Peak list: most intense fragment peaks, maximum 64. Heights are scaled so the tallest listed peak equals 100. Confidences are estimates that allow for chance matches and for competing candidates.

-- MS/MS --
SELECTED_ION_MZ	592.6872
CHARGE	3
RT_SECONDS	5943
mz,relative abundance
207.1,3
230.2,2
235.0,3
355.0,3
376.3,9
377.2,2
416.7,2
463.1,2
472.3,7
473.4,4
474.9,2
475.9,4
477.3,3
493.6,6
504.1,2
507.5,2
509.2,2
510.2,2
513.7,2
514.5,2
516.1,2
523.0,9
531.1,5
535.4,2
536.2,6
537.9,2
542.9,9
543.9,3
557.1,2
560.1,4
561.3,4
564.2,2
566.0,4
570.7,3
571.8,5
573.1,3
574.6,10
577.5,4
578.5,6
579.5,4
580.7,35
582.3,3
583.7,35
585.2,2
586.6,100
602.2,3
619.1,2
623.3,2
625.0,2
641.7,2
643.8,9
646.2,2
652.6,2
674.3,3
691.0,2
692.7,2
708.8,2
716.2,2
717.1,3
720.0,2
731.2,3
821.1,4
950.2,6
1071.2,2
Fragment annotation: y6 (674.3), y8^2 +TG (416.7), y10^2 +LD (531.1), b7^2 (523.0), b8-18^2 (542.9), y12^2 or b10-18^2 (643.8)
Match: [+229.1629]-LFILLDTGTTPVTR
ID confidence: high
Formula: C79[13C]4H139N18[15N]O23
Monoisotopic mass: 1775.0396 Da
Precursor error: +0.1 ppm
Explained intensity: 10%
Bonds covered: 4 of 13
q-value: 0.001
Observed mass: 1775.040 Da
Residues the ladder does not order: L1-L4, L5-D6, T9-R14

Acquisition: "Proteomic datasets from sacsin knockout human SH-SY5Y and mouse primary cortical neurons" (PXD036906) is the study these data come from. Sample from Mus musculus. Cleaved with trypsin. The method of fragmentation was CID. MS2 resolution: low (0.5 m/z tolerance).